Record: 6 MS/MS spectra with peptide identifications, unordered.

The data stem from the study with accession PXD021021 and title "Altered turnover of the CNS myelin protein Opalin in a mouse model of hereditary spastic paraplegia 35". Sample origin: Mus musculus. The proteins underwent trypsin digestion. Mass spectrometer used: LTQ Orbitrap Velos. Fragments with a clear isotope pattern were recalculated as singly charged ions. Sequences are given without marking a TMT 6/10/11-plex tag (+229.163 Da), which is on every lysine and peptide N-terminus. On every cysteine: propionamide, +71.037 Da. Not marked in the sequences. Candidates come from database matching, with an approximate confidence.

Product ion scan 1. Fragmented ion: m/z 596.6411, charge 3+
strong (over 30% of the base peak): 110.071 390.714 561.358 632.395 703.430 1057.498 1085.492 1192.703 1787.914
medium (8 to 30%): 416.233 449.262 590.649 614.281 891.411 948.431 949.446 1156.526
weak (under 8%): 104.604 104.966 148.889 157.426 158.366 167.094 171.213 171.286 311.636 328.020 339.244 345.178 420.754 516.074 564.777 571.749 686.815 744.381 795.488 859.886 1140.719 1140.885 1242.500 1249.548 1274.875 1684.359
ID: ADSVCDGHAAGQK
Confidence: 99%
Chemical formula: C68[13C]8H124N20[15N]2O25S
Cleavages seen: 6 of 12
Species: Mus musculus
Annotation: 110.071 immonium H, 416.233 b(2), 420.754 y(6)^2, 449.262 y(7)^2, 561.358 y(3), 590.649 precursor-18^3, 614.281 b(10)^2, 632.395 y(4), 703.430 y(5), 891.411 b(6), 948.431 b(7), 1057.498 a(8), 1085.492 b(8), 1156.526 b(9), 1787.914 precursor

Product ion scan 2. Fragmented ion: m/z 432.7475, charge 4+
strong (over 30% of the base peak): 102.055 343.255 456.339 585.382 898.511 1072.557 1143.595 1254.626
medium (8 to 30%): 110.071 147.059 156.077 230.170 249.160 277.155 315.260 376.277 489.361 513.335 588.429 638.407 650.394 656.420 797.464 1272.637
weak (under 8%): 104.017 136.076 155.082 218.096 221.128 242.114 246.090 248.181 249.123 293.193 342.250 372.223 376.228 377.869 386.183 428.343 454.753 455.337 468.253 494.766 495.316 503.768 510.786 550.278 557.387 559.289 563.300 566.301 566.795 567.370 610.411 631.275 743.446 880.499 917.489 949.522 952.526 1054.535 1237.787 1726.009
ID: LLEACTFHKH
Confidence: 99%
Chemical formula: C73[13C]8H128N18[15N]2O19S
Cleavages seen: 9 of 9
Species: Mus musculus
Annotation: 102.055 immonium E, 110.071 immonium H, 156.077 y(1), 218.096 int AC-28, 221.128 int TF-28, 230.170 cleaved tag, 246.090 int AC, 249.123 int TF, 315.260 a(1), 343.255 b(1), 386.183 int TFH, 428.343 a(2), 456.339 b(2), 513.335 y(2), 557.387 a(3), 563.300 y(7)-18^2, 567.370 b(3)-18, 585.382 b(3), 638.407 b(4)-18, 650.394 y(3), 656.420 b(4), 743.446 int TFHK, 797.464 y(4), 880.499 y(5)-18, 898.511 y(5), 1072.557 y(6), 1143.595 y(7), 1254.626 y(8)-18, 1272.637 y(8)

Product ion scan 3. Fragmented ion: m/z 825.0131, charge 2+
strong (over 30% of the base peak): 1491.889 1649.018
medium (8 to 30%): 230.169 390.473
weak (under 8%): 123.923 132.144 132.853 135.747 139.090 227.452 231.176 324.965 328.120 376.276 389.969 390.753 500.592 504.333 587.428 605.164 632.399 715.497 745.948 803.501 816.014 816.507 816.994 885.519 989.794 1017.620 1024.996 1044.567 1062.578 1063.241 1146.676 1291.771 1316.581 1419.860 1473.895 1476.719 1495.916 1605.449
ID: KSETLQQK
Confidence: 90%
Chemical formula: C64[13C]12H132N15[15N]3O21
Cleavages seen: 5 of 7
Species: Mus musculus
Annotation: 230.169 cleaved tag, 376.276 y(1), 504.333 y(2), 587.428 b(1), 632.399 y(3), 803.501 b(3), 816.014 precursor-18^2, 816.507 precursor-17^2, 1017.620 b(5), 1649.018 precursor

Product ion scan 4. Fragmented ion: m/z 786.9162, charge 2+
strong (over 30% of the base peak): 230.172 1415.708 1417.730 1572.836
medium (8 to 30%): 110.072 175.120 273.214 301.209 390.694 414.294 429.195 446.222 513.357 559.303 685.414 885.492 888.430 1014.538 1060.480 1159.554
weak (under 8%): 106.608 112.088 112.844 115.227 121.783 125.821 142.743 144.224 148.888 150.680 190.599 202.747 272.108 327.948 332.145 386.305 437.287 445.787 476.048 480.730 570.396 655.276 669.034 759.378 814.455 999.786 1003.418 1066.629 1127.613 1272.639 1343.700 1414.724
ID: ALVGDEAELPCR
Confidence: 99%
Chemical formula: C64[13C]4H114N17[15N]O22S
Cleavages seen: 9 of 11
Species: Mus musculus
Annotation: 112.088 immonium R-17, 175.120 y(1), 230.172 cleaved tag, 272.108 int PC, 273.214 a(1), 301.209 b(1), 332.145 y(2)-17, 414.294 b(2), 429.195 y(3)-17, 446.222 y(3), 513.357 b(3), 559.303 y(4), 685.414 b(5), 759.378 y(6), 814.455 b(6), 885.492 b(7), 888.430 y(7), 1014.538 b(8), 1060.480 y(9), 1127.613 b(9), 1159.554 y(10), 1272.639 y(11), 1572.836 precursor

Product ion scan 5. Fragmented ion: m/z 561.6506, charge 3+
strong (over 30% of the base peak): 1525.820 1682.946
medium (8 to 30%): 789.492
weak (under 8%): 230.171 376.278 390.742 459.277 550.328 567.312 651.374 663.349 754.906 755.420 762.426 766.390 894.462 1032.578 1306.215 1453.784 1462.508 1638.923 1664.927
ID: KSDQDTCK
Confidence: 99%
Chemical formula: C62[13C]12H126N15[15N]3O23S
Cleavages seen: 5 of 7
Species: Mus musculus
Annotation: 230.171 cleaved tag, 376.278 y(1), 459.277 b(4)^2, 550.328 y(2), 567.312 b(6)^2, 651.374 y(3), 766.390 y(4), 789.492 b(3), 894.462 y(5), 1032.578 b(5), 1682.946 precursor

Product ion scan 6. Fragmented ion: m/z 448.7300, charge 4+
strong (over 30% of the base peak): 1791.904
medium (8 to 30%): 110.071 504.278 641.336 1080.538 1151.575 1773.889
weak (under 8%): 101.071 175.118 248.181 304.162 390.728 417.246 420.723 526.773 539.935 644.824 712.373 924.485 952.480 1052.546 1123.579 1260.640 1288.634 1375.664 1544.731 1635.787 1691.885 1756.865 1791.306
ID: M[Oxidation]SQGFINQHTVER
Confidence: 90%
Chemical formula: C73[13C]4H123N22[15N]O24S
Cleavages seen: 4 of 12
Species: Mus musculus
Annotation: 101.071 immonium Q, 110.071 immonium H, 175.118 y(1), 304.162 y(2), 504.278 y(4), 641.336 y(5), 644.824 b(9)^2, 1123.579 a(8), 1151.575 b(8), 1260.640 a(9), 1288.634 b(9), 1791.904 precursor